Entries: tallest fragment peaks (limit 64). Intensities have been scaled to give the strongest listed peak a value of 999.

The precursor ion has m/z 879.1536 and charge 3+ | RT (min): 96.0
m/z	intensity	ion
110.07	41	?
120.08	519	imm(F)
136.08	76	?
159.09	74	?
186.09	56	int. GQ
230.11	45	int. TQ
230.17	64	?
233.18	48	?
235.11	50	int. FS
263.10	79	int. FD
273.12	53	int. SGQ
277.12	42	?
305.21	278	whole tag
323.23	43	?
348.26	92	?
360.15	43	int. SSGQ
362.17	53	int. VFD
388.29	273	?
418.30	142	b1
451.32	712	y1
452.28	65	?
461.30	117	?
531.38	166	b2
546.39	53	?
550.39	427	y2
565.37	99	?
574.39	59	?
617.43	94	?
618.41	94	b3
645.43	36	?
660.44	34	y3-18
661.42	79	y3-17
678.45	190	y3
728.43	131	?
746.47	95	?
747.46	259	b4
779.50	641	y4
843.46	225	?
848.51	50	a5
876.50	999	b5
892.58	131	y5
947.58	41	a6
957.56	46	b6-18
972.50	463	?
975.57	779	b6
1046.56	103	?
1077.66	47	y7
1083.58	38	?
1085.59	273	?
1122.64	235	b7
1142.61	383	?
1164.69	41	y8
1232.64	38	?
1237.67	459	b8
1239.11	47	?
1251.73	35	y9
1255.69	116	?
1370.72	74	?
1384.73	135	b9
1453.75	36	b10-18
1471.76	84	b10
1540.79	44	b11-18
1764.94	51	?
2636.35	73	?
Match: [TMTpro]-LLSEEVFDFSSGQITQVK[TMTpro] 99%
Mods: a TMTpro tag on the N-terminus and a TMTpro tag on K18
Chemical formula: C107[13C]14H193N23[15N]4O37
Calculated monoisotopic mass: 2634.4402 Da
Mass error: -0.5 ppm
Bonds covered: 16 of 17
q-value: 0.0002
From protein: Exportin-1 (Xpo1, Q80U96)
Protein positions: 173-190
Stretches of unproven order: G12-Q13

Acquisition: The sample material stems from Rattus norvegicus. enzyme=trypsin. Data acquired on Q Exactive HF.